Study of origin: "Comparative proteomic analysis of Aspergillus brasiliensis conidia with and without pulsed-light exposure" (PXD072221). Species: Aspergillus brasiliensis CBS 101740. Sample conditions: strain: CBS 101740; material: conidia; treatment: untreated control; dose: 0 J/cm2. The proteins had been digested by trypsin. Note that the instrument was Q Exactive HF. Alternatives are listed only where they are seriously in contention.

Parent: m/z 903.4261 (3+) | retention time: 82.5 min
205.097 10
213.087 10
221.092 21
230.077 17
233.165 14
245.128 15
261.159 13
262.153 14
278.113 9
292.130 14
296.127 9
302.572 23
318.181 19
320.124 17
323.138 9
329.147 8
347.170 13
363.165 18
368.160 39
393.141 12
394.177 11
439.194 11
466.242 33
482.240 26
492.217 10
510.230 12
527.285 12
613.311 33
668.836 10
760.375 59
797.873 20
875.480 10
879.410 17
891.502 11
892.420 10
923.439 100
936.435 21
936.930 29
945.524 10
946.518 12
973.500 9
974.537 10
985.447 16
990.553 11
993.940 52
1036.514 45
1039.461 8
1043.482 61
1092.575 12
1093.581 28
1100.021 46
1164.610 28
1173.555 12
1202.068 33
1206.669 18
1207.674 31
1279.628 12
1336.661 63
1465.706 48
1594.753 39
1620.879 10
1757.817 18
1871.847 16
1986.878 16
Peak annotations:
y2: 262.153
y4: 466.242
y5: 613.311
y6: 760.375
y7: 923.439
y8: 1036.514
y9: 1164.610
y10: 1279.628
y11: 1336.661
y11^2: 668.836
y12: 1465.706
y13: 1594.753
y13^2: 797.873
y14: 1757.817
y14^2: 879.410
y15: 1871.847
y15^2: 936.435
y16: 1986.878
y16^2: 993.940
y17^2: 1043.482
y18^2: 1100.021
y19^2: 1173.555
y20^2: 1202.068
b4: 363.165
b5: 510.230
y2-NH3: 245.128
y16-NH3^2: 985.447
b5-H2O: 492.217
b18-H2O^2: 1039.461
a5: 482.240
GF internal: 205.097
YG internal: 221.092
DN internal: 230.077
FL-CO internal: 233.165
FL internal: 261.159
NY internal: 278.113
AYG internal: 292.130
GFL internal: 318.181
VDN internal: 329.147
YGF internal: 368.160
DNY internal: 393.141
AYGF internal: 439.194
y15^2 13C: 936.930
Putative IDs:
- AAYGFLVDNYEEGDKIYFFGFSR - very strong
PTMs: none
Formula: C129H174N28O37
Theoretical neutral mass: 2707.2595 Da
Mass error: -1.1 ppm
Explained intensity: 80%
Backbone bonds with an ion: 18 of 22
Protein: T6SS Phospholipase effector Tle1-like catalytic domain-containing protein (ASPBRDRAFT_167625, A0A1L9V2E8)
Location: 83-105
Species: Aspergillus brasiliensis
Order not shown by the fragments: A1-Y3, G20-F21, S22-R23